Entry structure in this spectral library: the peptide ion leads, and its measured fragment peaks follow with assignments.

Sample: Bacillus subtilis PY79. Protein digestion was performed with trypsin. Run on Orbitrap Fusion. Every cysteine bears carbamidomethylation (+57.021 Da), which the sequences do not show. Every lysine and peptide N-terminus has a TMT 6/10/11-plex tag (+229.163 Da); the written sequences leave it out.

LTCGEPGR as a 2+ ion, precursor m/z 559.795
110.072	2	?
112.087	2	imm R-NH3
116.071	1	?
155.082	3	?
158.093	4	y1-NH3
172.109	5	?
175.119	15	y1
176.160	3	?
185.165	1	?
188.160	3	?
207.125	1	?
215.115	3	y2-NH3
230.171	26	cleaved tag
234.124	2	?
239.154	2	?
248.182	1	?
259.264	75	?
262.086	2	?
262.119	2	?
269.162	4	?
312.168	21	y3-NH3
315.260	10	a1
329.194	42	y3
343.255	12	b1
347.103	2	internal CGE
376.277	2	?
444.303	6	b2
448.151	2	internal TCGE
469.231	2	?
474.778	2	?
489.784	4	?
513.325	2	?
515.259	4	y5
538.826	2	?
570.347	3	?
576.339	3	a3
604.278	2	?
604.335	7	b3
632.268	1	?
633.361	2	a4
661.356	16	b4
675.290	5	y6
732.312	2	?
745.423	1	?
762.404	30	a5
772.389	1	b5-H2O
776.338	17	y7
790.399	37	b5
869.444	2	b6-H2O
887.452	2	b6
889.422	9	?
916.444	2	?
917.434	2	?
918.512	2	?
942.448	2	?
943.435	8	?
960.459	74	?
978.559	5	?
989.454	2	?
1074.560	3	?
1100.575	3	?
1118.586	100	precursor
1212.673	4	?
1352.730	2	?
P(correct): 99%

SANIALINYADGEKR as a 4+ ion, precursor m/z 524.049
110.072	7	?
120.081	14	?
136.076	8	imm Y
175.120	6	y1
176.160	3	?
199.181	6	?
215.115	4	?
228.135	4	internal NI
230.171	22	cleaved tag
248.182	10	?
250.120	6	?
259.268	60	?
313.245	4	?
317.203	4	b1
376.277	28	?
388.241	13	b2
433.298	4	?
460.318	4	?
474.289	9	a3
487.310	5	internal EK
489.289	9	?
502.284	100	b3
505.321	18	?
508.358	6	?
532.379	27	y2
560.312	6	?
562.357	14	?
587.374	16	a4
588.365	9	?
604.389	10	?
615.369	69	b4
658.412	7	a5
671.395	10	?
675.442	4	?
686.406	76	b5
689.407	11	?
701.415	6	y4-NH3
718.444	82	y4
734.436	4	?
787.466	6	?
799.491	27	b6
816.446	14	y5-NH3
833.471	33	y5
833.504	6	?
837.478	4	?
887.483	6	y6-NH3
904.509	23	y6
966.521	8	?
1023.489	3	?
1024.488	8	?
1067.570	25	y7
1137.573	7	?
1164.593	16	y8-NH3
1181.615	75	y8
1188.660	7	?
1192.585	11	?
1250.656	6	?
1273.766	4	?
1277.682	5	y9-NH3
1294.701	47	y9
1390.764	4	y10-NH3
1407.785	36	y10
1478.821	7	y11
1569.925	4	?
P(correct): 99%

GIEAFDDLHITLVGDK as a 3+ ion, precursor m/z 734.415
110.072	22	imm H
120.081	9	imm F
136.076	7	?
176.160	4	?
178.232	6	?
199.108	9	?
215.140	3	?
223.156	3	?
227.103	13	?
230.171	25	cleaved tag
248.182	5	?
251.151	3	?
259.268	73	?
284.125	23	?
329.240	3	?
359.214	10	?
369.214	10	?
376.277	48	y1
397.210	5	?
440.252	4	?
472.298	10	?
489.362	20	?
499.346	5	?
529.320	5	b3
543.336	9	?
548.326	10	y3
572.399	8	?
600.358	6	b4
629.421	39	?
636.397	4	?
647.394	6	y4
658.363	100	?
693.419	18	?
700.458	30	?
727.458	16	?
729.436	5	?
757.432	63	?
760.479	4	y5
764.456	13	?
800.473	5	?
810.457	3	?
813.543	5	?
828.469	99	?
840.542	4	?
861.528	8	y6
862.451	4	b6
870.564	12	?
897.563	5	?
913.560	4	?
934.563	4	?
941.553	28	?
974.612	3	y7
977.481	30	b7
998.584	5	?
999.598	8	?
1024.591	12	?
1042.602	22	?
1064.514	4	?
1090.564	14	b8
1093.648	5	?
1096.659	27	?
1160.659	14	?
1228.628	6	?
1307.712	3	?
P(correct): 99%

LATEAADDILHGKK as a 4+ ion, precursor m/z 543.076
102.055	4	imm E
110.072	12	imm H
120.081	10	?
175.119	5	?
176.160	4	?
193.098	15	?
212.104	4	?
230.171	28	cleaved tag
248.182	5	?
259.267	77	?
267.121	12	?
282.182	5	?
283.141	11	?
302.099	4	internal ADD
306.182	9	?
315.260	5	a1
325.163	16	?
331.219	10	?
343.255	9	b1
359.214	49	?
376.277	17	y1
383.205	5	?
414.293	11	b2
415.252	6	?
418.206	5	?
430.251	12	?
430.288	24	?
432.278	4	?
442.324	4	?
444.304	12	?
458.283	44	?
472.298	6	?
489.362	4	?
497.330	6	b3-H2O
515.342	15	b3
517.275	8	?
591.373	9	?
616.390	5	a4
626.373	6	b4-H2O
632.431	12	?
636.431	5	?
644.384	40	b4
715.421	30	b5
720.415	13	?
751.458	13	?
769.490	20	?
778.387	3	?
786.458	5	b6
790.558	54	y3
791.456	4	?
835.410	7	?
882.574	10	?
901.485	8	b7
927.618	100	y4
1016.512	45	b8
1040.705	43	y5
1129.596	6	b9
1153.787	10	y6
1225.708	6	?
1268.812	10	y7
1383.838	15	y8
1454.877	7	y9
1525.914	5	y10
2011.162	4	?
P(correct): 99%

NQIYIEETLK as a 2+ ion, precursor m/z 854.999
101.071	1	imm Q
110.072	2	?
136.076	7	imm Y
176.160	4	?
178.234	2	?
188.160	4	?
230.171	29	cleaved tag
248.181	6	?
249.160	1	internal IY-CO
251.103	1	?
259.266	100	?
277.156	1	internal IY
279.098	1	?
316.219	3	a1
331.218	1	?
344.214	11	b1
361.241	3	?
376.277	22	y1
444.278	8	a2
463.309	1	?
465.927	1	?
472.273	23	b2
489.361	10	y2
508.613	2	?
540.336	2	?
557.363	6	a3
585.357	15	b3
590.409	6	y3
600.394	2	?
617.420	3	?
684.390	1	?
719.452	4	y4
720.427	3	a4
731.394	1	b4-NH3
746.463	2	?
748.421	16	b4
822.948	1	?
830.486	2	y5-H2O
833.509	1	a5
846.486	1	precursor-NH3 2+
848.494	6	y5
861.505	6	b5
875.506	2	?
888.521	9	?
961.578	4	y6
962.558	1	a6
990.548	6	b6
1017.563	7	?
1091.591	1	a7
1119.590	4	b7
1124.642	8	y7
1126.630	7	?
1154.620	17	?
1202.630	2	b8-H2O
1220.639	2	b8
1237.724	2	y8
1267.708	8	?
1395.765	8	?
1523.825	5	?
1550.858	6	?
1592.847	2	?
1655.867	1	?
1683.852	2	?
1766.890	2	?
P(correct): 99%